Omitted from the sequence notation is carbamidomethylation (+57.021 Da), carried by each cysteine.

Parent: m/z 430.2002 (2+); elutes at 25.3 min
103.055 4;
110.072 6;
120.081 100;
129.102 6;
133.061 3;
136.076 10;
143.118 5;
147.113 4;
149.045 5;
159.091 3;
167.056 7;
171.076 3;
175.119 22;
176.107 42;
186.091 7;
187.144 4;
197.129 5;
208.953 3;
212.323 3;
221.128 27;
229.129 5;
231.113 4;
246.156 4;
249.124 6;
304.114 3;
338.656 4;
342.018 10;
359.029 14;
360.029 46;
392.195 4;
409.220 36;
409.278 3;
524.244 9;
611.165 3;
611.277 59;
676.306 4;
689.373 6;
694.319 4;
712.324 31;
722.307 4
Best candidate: FTSDYAR
Estimated confidence: very strong
Modified residues: none
Chemical formula: C38H54N10O13
Monoisotopic mass: 858.3872 Da
Precursor error: -1.6 ppm
Intensity explained: 61%
Cleavages seen: 6 of 6
Ions assigned: y1 (175.119), y2 (246.156), y3 (409.220), y4 (524.244), y5 (611.277), y6 (712.324), b2 (249.124), y2-NH3 (229.129), y3-NH3 (392.195), y6-H2O (694.319), b2-H2O (231.113), a2 (221.128), int(TSD) (304.114), Imm-F (120.081), Imm-Y (136.076)

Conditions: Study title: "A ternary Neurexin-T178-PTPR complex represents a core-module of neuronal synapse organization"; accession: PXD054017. The study covers Mus musculus and Rattus norvegicus. Digestion protease: trypsin.